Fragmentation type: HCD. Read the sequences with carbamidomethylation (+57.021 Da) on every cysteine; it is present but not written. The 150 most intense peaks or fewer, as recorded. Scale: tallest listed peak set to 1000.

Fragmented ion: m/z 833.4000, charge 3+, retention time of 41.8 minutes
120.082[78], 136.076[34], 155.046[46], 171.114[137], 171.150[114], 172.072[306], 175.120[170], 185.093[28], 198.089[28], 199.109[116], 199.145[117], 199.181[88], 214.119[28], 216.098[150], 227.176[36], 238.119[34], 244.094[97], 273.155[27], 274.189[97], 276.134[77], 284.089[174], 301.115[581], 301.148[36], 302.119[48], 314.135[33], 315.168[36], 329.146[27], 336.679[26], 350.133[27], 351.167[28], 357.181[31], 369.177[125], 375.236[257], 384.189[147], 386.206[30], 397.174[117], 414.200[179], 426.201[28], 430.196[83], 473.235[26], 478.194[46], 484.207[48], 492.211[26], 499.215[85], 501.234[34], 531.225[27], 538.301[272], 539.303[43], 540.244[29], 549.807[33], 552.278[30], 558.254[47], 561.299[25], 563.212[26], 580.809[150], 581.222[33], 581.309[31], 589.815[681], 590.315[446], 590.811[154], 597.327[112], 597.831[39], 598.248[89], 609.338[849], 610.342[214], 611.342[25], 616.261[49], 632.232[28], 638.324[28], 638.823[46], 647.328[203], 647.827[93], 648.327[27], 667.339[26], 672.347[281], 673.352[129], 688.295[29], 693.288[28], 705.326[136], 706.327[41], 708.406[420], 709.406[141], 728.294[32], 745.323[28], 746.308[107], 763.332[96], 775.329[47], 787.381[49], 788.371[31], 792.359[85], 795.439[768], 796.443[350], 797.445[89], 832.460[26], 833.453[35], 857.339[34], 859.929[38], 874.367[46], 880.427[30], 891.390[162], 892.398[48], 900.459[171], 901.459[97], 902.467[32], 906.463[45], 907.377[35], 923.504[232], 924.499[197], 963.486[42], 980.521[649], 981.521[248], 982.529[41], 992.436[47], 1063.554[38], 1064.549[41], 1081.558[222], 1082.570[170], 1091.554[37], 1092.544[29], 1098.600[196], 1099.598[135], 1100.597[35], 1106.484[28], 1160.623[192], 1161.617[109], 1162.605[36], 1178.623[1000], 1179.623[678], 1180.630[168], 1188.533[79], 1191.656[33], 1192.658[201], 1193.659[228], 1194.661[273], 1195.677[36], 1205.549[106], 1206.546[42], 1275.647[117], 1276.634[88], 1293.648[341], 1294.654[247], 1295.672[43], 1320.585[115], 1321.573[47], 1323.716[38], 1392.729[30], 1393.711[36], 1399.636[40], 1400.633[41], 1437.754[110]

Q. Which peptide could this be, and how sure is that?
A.
- GNELSDFQTNVDPTGQSVAYSIR: 99%

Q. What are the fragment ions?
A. 1178.623 (y11), 609.338 (y5), 795.439 (y7), 589.815 (y11²⁺), 1179.623 (y11 iso1), 980.521 (y9), 301.115 (b3), 590.315 (y11²⁺ iso1), 708.406 (y6), 796.443 (y7 iso1), 1293.648 (y12), 172.072 (b2), 538.301 (y4), 375.236 (y3), 981.521 (y9 iso1), 1294.654 (y12 iso1), 923.504 (y8), 610.342 (y5 iso1), 647.328 (y12²⁺), 924.499 (y8 iso1), 414.200 (b4), 284.089 (b3-NH3), 175.120 (y1), 1180.630 (y11 iso2), 891.390 (b8), 590.811 (y11²⁺ iso2), 216.098 (internal TN), 580.809 (y11-H2O²⁺), 384.189 (internal PTGQ), 709.406 (y6 iso1), 171.114 (internal VA), 397.174 (b4-NH3), 1275.647 (y12-H2O), 199.109 (internal PT), 1320.585 (b12), 746.308 (b7-NH3), 1205.549 (b11), 244.094 (internal NE), 763.332 (b7), 647.827 (y12²⁺ iso1), 598.248 (b6-H2O), 797.445 (y7 iso2), 1276.634 (y12-NH3), 430.196 (internal TNVD), 1188.533 (b11-NH3), 120.082 (F immonium), 276.134 (internal FQ), 616.261 (b6), 302.119 (b3 iso1), 892.398 (b8 iso1), 484.207 (b5-NH3), 992.436 (b9), 155.046 (b2-NH3), 478.194 (internal SDFQ), 874.367 (b8-NH3), 906.463 (y8-NH3), 539.303 (y4 iso1), 963.486 (y9-NH3), 1206.546 (b11 iso1), 1064.549 (y10-NH3), 982.529 (y9 iso2), 1063.554 (y10-H2O), 859.929 (y16-NH3²⁺), 315.168 (internal TNV), 136.076 (Y immonium), 501.234 (b5), 314.135 (internal DPT), 357.181 (internal NEL), 581.309 (y11-H2O²⁺ iso1), 386.206 (a4), 1392.729 (y13), 198.089 (internal TN-H2O), 745.323 (b7-H2O), 638.324 (y12-H2O²⁺), 214.119 (internal NV), 426.201 (internal NVDP), 1106.484 (b10), 648.327 (y12²⁺ iso2), 350.133 (internal SDF), 329.146 (internal NVD), 473.235 (a5), 492.211 (internal DFQT), 611.342 (y5 iso2)